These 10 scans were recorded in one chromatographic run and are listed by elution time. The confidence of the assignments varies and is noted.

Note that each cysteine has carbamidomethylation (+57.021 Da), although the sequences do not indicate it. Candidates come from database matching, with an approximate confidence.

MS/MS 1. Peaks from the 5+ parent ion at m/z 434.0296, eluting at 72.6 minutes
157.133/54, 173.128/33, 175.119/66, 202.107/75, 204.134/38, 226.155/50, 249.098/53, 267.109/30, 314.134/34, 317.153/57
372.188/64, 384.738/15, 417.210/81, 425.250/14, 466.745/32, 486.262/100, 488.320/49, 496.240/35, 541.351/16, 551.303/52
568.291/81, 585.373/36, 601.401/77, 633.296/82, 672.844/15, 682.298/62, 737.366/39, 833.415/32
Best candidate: KADGPQPKPTDVVTVHYEGK
Conf.: fairly high
Calculated mass: 2165.1117 Da | Bonds covered: 8 of 19
Labelled peaks: {"204.134": "y2+", "314.134": "int. PTD", "317.153": "y5++", "372.188": "b4+", "417.210": "y7++", "466.745": "y8++", "496.240": "y4+", "568.291": "b11++", "633.296": "y5+", "672.844": "y12++", "833.415": "y7+"}

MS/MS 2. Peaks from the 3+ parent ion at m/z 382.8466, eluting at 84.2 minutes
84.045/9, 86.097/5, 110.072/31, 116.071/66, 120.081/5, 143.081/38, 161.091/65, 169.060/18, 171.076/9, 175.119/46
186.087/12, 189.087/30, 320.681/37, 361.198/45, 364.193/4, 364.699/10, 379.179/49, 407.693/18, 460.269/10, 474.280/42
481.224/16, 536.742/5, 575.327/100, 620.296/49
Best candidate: GQFGHCWVR
Conf.: high
Calculated mass: 1145.5189 Da | Bonds covered: 6 of 8
Labelled peaks: {"84.045": "immonium Q-NH3", "110.072": "immonium H", "120.081": "immonium F", "169.060": "b2-NH3+", "175.119": "y1+", "186.087": "b2+", "379.179": "y5++", "407.693": "y6++", "460.269": "y3+", "481.224": "y7++", "536.742": "y8-NH3++", "620.296": "y4+"}

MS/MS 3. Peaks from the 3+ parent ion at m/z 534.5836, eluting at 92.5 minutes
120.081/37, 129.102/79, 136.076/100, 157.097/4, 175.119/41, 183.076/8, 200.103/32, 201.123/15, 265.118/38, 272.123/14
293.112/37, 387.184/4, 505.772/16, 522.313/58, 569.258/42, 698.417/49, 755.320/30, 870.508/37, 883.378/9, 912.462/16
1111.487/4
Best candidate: YEVVDIQGEPHCR
Conf.: high
Calculated mass: 1600.7304 Da | Bonds covered: 6 of 12
Labelled peaks: {"136.076": "immonium Y", "175.119": "y1+", "265.118": "a2+", "293.112": "b2+", "569.258": "y4+", "755.320": "y6+", "883.378": "y7+", "1111.487": "y9+"}

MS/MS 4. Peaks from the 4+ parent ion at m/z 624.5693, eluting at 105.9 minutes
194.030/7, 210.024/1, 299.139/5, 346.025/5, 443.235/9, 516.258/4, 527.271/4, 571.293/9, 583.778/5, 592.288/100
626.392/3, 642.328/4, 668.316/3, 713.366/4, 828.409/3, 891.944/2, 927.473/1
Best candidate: YKDILHKQELEQAADAAQGNPR
Conf.: low
Labelled peaks: {"443.235": "y4+", "571.293": "y5+", "642.328": "y6+", "713.366": "y7+", "891.944": "b15++", "927.473": "b16++"}

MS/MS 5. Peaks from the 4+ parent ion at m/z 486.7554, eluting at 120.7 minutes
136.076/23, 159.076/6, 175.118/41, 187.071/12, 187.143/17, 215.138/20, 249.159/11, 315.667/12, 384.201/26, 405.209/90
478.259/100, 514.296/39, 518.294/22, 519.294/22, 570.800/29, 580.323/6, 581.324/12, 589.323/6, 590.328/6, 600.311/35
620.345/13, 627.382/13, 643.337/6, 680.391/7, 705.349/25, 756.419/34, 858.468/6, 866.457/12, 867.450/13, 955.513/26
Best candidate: YLGEELVGQPSSHIMRK
Conf.: fairly high
Calculated mass: 1942.9935 Da | Bonds covered: 4 of 16
Labelled peaks: {"136.076": "immonium Y", "249.159": "a2+", "478.259": "y8++", "570.800": "y10++", "620.345": "y11++", "705.349": "b6+", "858.468": "y7+", "955.513": "y8+"}
Likely co-fragmented peptide: FVHPVVADALTER, 3+, precursor 485.27. Ions: y1+ 175.118, b3+ 384.201, y3+ 405.209, y4+ 518.294, b5+ 580.323

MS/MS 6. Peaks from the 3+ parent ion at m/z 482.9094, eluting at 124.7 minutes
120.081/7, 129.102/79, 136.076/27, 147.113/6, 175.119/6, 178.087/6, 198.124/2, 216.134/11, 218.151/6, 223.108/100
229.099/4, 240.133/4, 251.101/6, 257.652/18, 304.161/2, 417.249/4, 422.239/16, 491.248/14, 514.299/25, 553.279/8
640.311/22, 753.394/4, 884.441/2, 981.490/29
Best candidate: SYSKPMLSMGFAK
Conf.: high
Calculated mass: 1445.7047 Da | Bonds covered: 9 of 12
Labelled peaks: {"120.081": "immonium F", "129.102": "y1-H2O+", "136.076": "immonium Y", "147.113": "y1+", "198.124": "int. SK-H2O", "216.134": "int. SK", "218.151": "y2+", "223.108": "a2+", "229.099": "int. PM", "251.101": "b2+", "422.239": "y4+", "491.248": "y9++", "553.279": "y5+", "640.311": "y6+", "753.394": "y7+", "884.441": "y8+", "981.490": "y9+"}

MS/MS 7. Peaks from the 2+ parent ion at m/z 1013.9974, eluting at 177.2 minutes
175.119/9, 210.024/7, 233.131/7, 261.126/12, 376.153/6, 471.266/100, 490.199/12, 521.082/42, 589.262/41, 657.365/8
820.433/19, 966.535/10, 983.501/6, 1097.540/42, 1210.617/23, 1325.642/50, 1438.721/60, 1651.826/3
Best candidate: M[Oxidation]LDNVIDINYYSVPQAR
Conf.: high
Calculated mass: 2025.9830 Da | Bonds covered: 12 of 16
Labelled peaks: {"175.119": "y1+", "233.131": "a2+", "261.126": "b2+", "376.153": "b3+", "471.266": "y4+", "490.199": "b4+", "589.262": "b5+", "657.365": "y6+", "820.433": "y7+", "983.501": "y8+", "1097.540": "y9+", "1210.617": "y10+", "1325.642": "y11+", "1438.721": "y12+", "1651.826": "y14+"}

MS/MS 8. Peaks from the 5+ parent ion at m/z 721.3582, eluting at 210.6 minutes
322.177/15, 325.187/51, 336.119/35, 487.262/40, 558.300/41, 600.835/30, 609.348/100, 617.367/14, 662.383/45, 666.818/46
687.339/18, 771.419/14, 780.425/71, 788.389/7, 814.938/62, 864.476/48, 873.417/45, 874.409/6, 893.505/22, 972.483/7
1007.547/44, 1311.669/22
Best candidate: HAHFVLDGTGPAELEAPSLDAYPEIVWEAGPSAR
Conf.: low
Labelled peaks: {"487.262": "y5+", "558.300": "y6+", "666.818": "b13++", "687.339": "y7+", "873.417": "y8+", "972.483": "y9+", "1311.669": "y12+"}

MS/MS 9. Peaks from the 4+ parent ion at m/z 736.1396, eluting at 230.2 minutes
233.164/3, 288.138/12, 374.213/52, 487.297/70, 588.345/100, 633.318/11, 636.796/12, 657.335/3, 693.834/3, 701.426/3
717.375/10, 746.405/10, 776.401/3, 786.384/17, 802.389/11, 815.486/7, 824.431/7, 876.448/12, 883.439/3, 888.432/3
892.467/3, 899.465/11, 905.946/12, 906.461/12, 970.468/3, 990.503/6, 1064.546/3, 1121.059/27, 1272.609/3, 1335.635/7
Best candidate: VGMVFQHFELFPHLTITENLTIAQR
Conf.: fairly high
Calculated mass: 2940.5320 Da | Bonds covered: 8 of 24
Labelled peaks: {"288.138": "b3+", "374.213": "y3+", "487.297": "y4+", "588.345": "y5+", "701.426": "y6+", "746.405": "y13-H2O++", "815.486": "y7+", "883.439": "b15-H2O++", "892.467": "b15++", "990.503": "b17-H2O++", "1121.059": "b19++", "1335.635": "b11+"}

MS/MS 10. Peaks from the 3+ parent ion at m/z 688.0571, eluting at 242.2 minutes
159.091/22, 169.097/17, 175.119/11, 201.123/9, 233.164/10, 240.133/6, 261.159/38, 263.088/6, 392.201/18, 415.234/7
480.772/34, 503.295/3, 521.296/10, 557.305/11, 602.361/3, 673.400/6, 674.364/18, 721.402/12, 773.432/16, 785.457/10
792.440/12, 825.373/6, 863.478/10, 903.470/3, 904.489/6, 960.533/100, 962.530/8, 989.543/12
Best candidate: QSIFVPLFGIPAATVTATTK
Conf.: medium
Other contenders: QSLFVPLFGIPAATVTATTK (very low)
I/L variants: identical fragment masses.
Labelled peaks (first sequence): {"169.097": "int. PA", "201.123": "int. SI", "233.164": "int. IF-CO", "240.133": "int. PAA", "261.159": "int. IF", "415.234": "int. PLFG", "480.772": "y10++", "521.296": "y5+", "557.305": "b5-H2O+", "602.361": "y6-H2O+", "721.402": "y7+", "785.457": "b7+", "792.440": "y8+", "863.478": "y9+", "960.533": "y10+", "989.543": "b9+"}

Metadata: Derived from Pseudomonas putida KT2440. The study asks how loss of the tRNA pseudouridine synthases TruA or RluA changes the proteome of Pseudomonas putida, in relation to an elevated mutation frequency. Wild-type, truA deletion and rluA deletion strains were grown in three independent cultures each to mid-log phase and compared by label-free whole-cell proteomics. Conditions of this sample: strain: PaW85 (KT2440 isogenic); material: whole cells; genotype: truA deletion; medium: M9 glucose + casamino acids; time: mid-log phase. The protease used was trypsin. The instrument in this experiment was LTQ Orbitrap XL.